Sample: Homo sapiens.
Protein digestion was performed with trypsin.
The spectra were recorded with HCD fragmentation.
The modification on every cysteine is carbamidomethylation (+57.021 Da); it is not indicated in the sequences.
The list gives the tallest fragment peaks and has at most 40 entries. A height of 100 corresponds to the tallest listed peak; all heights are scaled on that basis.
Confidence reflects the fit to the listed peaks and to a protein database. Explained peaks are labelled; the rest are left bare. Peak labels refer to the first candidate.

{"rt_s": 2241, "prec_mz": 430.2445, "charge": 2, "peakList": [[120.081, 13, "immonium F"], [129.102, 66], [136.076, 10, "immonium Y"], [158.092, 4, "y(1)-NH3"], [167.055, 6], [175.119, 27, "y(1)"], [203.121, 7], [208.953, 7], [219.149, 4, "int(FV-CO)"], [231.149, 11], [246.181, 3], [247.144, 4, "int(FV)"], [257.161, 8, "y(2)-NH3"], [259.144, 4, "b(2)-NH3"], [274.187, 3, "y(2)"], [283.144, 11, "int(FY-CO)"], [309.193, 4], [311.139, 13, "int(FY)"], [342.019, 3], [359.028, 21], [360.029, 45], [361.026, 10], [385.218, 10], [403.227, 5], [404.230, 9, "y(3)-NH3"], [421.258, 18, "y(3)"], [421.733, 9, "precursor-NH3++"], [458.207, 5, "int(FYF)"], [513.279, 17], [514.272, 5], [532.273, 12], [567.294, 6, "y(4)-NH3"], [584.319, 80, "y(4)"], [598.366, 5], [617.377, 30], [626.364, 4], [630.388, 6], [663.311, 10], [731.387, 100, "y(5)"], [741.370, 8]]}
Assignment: KFYFVR (0.99)
Mods: none
Precursor error: -0.9 ppm
Explained intensity: 52%
Cleavages seen: 5 of 5
From protein: Interferon-inducible GTPase 5 (IRGC, Q6NXR0)
Residues: 162-167
Stretches of unproven order: none